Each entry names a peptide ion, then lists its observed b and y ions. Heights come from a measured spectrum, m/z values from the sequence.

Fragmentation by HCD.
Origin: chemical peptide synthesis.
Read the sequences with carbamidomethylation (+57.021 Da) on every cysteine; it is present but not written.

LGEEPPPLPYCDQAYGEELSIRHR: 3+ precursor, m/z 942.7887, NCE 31
171.113 : 22 b2
175.119 : 31 y1
300.155 : 27 b3
312.178 : 6 y2
391.243 : 6 y6++
429.198 : 11 b4
455.764 : 10 y7++
526.251 : 6 b5
729.876 : 35 y12++
787.390 : 4 y13++
833.440 : 4 b8
867.405 : 15 y14++
948.937 : 7 y15++
997.463 : 100 y16++
1054.005 : 15 y17++
1093.556 : 6 b10
1102.531 : 95 y18++
1151.058 : 83 y19++
1199.584 : 76 y20++
1264.105 : 5 y21++
1458.745 : 9 y12

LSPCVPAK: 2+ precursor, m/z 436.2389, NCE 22
147.113 : 1 y1
201.123 : 18 b2
218.150 : 1 y2
287.655 : 1 y5++
315.203 : 3 y3
336.181 : 100 y6++
379.697 : 5 y7++
414.271 : 1 y4
557.275 : 1 b5
574.302 : 1 y5
671.354 : 35 y6
725.365 : 1 b7
758.387 : 3 y7

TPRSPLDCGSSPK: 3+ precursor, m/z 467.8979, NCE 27
147.113 : 5 y1
199.108 : 3 b2
221.624 : 3 b4++
244.166 : 26 y2
270.150 : 47 b5++
318.145 : 28 y6++
326.692 : 15 b6++
331.198 : 10 y3
355.209 : 2 b3
375.658 : 12 y7++
384.206 : 47 b7++
418.230 : 12 y4
442.241 : 17 b4
464.221 : 8 b8++
475.251 : 74 y5
480.726 : 3 y9++
492.732 : 2 b9++
524.242 : 1 y10++
536.248 : 1 b10++
539.294 : 2 b5
602.293 : 11 y11++
635.282 : 72 y6
650.819 : 42 y12++
652.378 : 26 b6
750.309 : 100 y7
767.405 : 33 b7
863.393 : 5 y8
984.457 : 1 b9

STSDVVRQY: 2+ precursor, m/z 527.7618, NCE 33
182.081 : 5 y1
189.087 : 33 b2
276.119 : 1 b3
310.140 : 3 y2
332.692 : 1 y5++
391.146 : 10 b4
437.225 : 1 b8++
466.241 : 35 y3
484.246 : 1 y8++
490.214 : 3 b5
565.309 : 57 y4
589.283 : 1 b6
664.378 : 43 y5
745.384 : 5 b7
779.405 : 37 y6
866.437 : 100 y7
873.442 : 3 b8
967.484 : 2 y8

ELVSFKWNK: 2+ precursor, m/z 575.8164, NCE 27
147.113 : 12 y1
243.134 : 17 b2
261.156 : 3 y2
342.202 : 3 b3
405.219 : 5 y6++
429.234 : 1 b4
447.235 : 5 y3
454.753 : 12 y7++
511.295 : 4 y8++
576.303 : 100 b5
722.398 : 5 y5
809.430 : 21 y6
890.477 : 3 b7
908.499 : 14 y7

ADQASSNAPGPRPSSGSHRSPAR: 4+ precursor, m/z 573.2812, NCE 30
172.108 : 2 y3++
175.119 : 2 y1
187.071 : 11 b2
315.130 : 18 b3
386.167 : 6 b4
515.938 : 19 y15+++
539.617 : 8 y16+++
577.631 : 11 y17+++
606.642 : 28 y18+++
635.653 : 100 y19+++
659.332 : 75 y20+++
702.018 : 13 y21+++

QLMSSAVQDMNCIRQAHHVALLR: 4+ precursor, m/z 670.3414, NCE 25
175.119 : 3 y1
242.150 : 16 b2
354.729 : 6 y6++
373.190 : 5 b3
423.259 : 3 y7++
472.324 : 4 y4
571.393 : 3 y5
573.640 : 3 y14+++
611.982 : 16 y15+++
654.668 : 50 y16+++
687.691 : 56 y17+++
708.452 : 3 y6
711.370 : 60 y18+++
740.381 : 60 y19+++
769.392 : 100 y20+++
813.072 : 56 y21+++
850.767 : 3 y22+++
859.956 : 6 y14++
917.470 : 6 y15++
981.499 : 7 y16++
1031.033 : 5 y17++

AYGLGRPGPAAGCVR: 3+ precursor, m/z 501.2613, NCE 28
175.119 : 1 y1
235.108 : 6 b2
274.187 : 1 y2
292.129 : 4 b3
365.687 : 1 y7++
405.213 : 1 b4
434.218 : 1 y3
435.235 : 1 b9++
442.724 : 1 y9++
470.754 : 1 b10++
491.239 : 1 y4
520.775 : 1 y10++
549.285 : 16 y11++
562.277 : 1 y5
605.827 : 8 y12++
618.336 : 1 b6
633.314 : 1 y6
634.338 : 100 y13++
715.870 : 4 y14++
730.366 : 1 y7
772.410 : 1 b8
787.388 : 1 y8
884.441 : 2 y9

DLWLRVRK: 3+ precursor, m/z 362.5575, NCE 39
147.113 : 77 y1
229.118 : 4 b2
279.695 : 9 y4++
303.214 : 3 y2
336.237 : 53 y5++
402.282 : 16 y3
429.277 : 100 y6++
485.819 : 10 y7++

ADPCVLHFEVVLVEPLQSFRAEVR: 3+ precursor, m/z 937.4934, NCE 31
175.119 : 23 y1
187.071 : 3 b2
274.187 : 70 y2
284.124 : 2 b3
403.230 : 1 y3
444.155 : 15 b4
474.267 : 4 y4
543.223 : 25 b5
584.776 : 2 b10++
601.836 : 48 y10++
634.311 : 2 b11++
656.307 : 22 b6
666.357 : 7 y11++
690.853 : 1 b12++
715.891 : 8 y12++
772.433 : 14 y13++
793.366 : 11 b7
821.967 : 25 y14++
864.469 : 3 y7
871.502 : 32 y15++
936.023 : 51 y16++
940.435 : 7 b8
1009.557 : 100 y17++
1017.522 : 1 b18++
1078.087 : 98 y18++
1134.629 : 66 y19++
1168.546 : 6 b10
1184.163 : 16 y20++
1202.664 : 7 y10
1264.178 : 7 y21++
1267.614 : 6 b11
1269.146 : 3 b22++
1312.704 : 5 y22++
1331.707 : 3 y11
1380.698 : 2 b12
1430.775 : 2 y12
1543.859 : 1 y13
1608.809 : 2 b14

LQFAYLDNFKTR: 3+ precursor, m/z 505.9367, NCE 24
175.119 : 1 y1
242.150 : 27 b2
276.167 : 1 y2
276.169 : 1 y4++
333.190 : 1 y5++
389.218 : 3 b3
390.704 : 1 y6++
404.262 : 1 y3
447.246 : 5 y7++
460.255 : 1 b4
528.777 : 18 y8++
551.330 : 1 y4
564.296 : 21 y9++
623.319 : 1 b5
637.830 : 100 y10++
665.373 : 3 y5
701.859 : 7 y11++
780.400 : 7 y6
893.484 : 5 y7
1056.547 : 4 y8
1127.584 : 1 y9

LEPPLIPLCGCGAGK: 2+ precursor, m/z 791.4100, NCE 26
147.113 : 1 y1
204.134 : 1 y2
243.134 : 2 b2
275.171 : 1 y3
332.193 : 1 y4
340.187 : 1 b3
437.239 : 1 b4
460.210 : 1 y9++
516.752 : 1 y10++
549.245 : 1 y6
550.324 : 1 b5
621.820 : 2 y12++
663.408 : 4 b6
670.347 : 100 y13++
709.276 : 1 y7
734.868 : 1 y14++
822.360 : 1 y8
919.412 : 12 y9
1032.496 : 1 y10
1145.581 : 1 y11
1242.633 : 2 y12
1339.686 : 1 y13

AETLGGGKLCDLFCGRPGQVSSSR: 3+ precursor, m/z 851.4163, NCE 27
175.119 : 7 y1
201.087 : 20 b2
302.135 : 37 b3
472.240 : 4 b5
586.283 : 3 b7
595.788 : 4 y11++
725.865 : 50 y13++
783.378 : 14 y14++
817.416 : 10 y8
827.462 : 5 b9
863.393 : 27 y15++
919.935 : 40 y16++
983.983 : 12 y17++
1009.483 : 7 b19++
1012.494 : 29 y18++
1041.004 : 31 y19++
1069.515 : 100 y20++
1102.520 : 15 b11
1102.533 : 15 b21++
1126.057 : 19 y21++
1176.581 : 22 y22++